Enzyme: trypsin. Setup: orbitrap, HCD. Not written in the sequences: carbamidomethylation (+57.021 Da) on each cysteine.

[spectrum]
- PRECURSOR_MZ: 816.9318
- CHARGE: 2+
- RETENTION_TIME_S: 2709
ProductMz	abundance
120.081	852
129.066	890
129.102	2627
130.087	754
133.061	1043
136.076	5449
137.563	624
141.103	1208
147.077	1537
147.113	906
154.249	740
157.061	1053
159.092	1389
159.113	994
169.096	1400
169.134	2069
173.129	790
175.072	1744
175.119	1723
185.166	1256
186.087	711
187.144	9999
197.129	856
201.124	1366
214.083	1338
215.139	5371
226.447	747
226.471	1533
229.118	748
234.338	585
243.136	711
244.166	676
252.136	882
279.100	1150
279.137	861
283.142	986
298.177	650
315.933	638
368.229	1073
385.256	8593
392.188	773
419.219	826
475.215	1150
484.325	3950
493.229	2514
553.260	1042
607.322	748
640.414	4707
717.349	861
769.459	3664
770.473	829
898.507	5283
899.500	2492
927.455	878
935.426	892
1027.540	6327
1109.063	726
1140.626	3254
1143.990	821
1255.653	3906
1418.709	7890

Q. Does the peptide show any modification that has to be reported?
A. No reportable modification.

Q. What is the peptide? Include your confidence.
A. TIYDLEEEGVVPLR
Confidence: 90%
Not ruled out: none

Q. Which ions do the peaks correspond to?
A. 136.076 (imm. Y); 175.119 (y1); 187.144 (a2); 197.129 (b2-H2O); 201.124 (internal DL-CO); 215.139 (b2); 229.118 (internal DL); 243.136 (internal LE); 368.229 (y3-NH3); 385.256 (y3); 475.215 (b4-H2O); 484.325 (y4); 493.229 (b4); 640.414 (y6); 717.349 (b6-H2O); 769.459 (y7); 898.507 (y8); 1027.540 (y9); 1140.626 (y10); 1255.653 (y11); 1418.709 (y12)

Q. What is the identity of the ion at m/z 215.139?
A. You are looking at b2 at m/z 215.139, which corresponds to the first 2 residues (TI), charge 1+.